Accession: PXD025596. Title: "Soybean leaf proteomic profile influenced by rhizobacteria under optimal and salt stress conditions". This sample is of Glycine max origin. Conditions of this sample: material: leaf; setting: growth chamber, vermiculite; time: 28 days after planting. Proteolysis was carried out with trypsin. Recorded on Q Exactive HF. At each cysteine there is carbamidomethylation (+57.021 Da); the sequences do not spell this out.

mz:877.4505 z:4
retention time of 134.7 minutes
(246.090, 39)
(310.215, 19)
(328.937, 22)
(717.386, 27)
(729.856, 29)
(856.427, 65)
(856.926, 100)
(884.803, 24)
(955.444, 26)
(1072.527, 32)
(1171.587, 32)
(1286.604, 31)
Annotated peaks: 717.386 = y7, 1072.527 = y10, 1171.587 = y11, 1286.604 = y12, 729.856 = y14(2+), 856.427 = y17(2+), 246.090 = b2, 955.444 = y19-NH3(2+), 856.926 = y17(2+) isotope
Best candidate: MNPLVSVLHLYDVVNTPGVTADVSHMDTGAVVR, 60%